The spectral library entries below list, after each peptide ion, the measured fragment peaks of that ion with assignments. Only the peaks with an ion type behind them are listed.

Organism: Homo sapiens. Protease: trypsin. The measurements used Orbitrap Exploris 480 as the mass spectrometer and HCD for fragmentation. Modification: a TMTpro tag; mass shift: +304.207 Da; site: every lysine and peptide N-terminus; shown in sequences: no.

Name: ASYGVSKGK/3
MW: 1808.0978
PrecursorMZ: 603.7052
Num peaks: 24
305.214 668 tag ion
348.256 304 a1+
376.251 903 b1+
451.319 208 y1+
463.283 411 b2+
470.825 184 y3++
508.340 999 y2+
514.342 445 y4++
563.874 144 y5++
592.385 368 y6++
597.703 192 precursor-H2O+++
598.352 105 a3+
608.335 105 b3-H2O+
626.346 294 b3+
651.388 342 b7++
673.919 309 y7++
683.367 369 b4+
717.433 863 y8++
754.440 184 a5+
782.436 598 b5+
869.467 190 b6+
940.643 117 y3+
1027.675 359 y4+
1183.765 177 y6+
Probability: 99%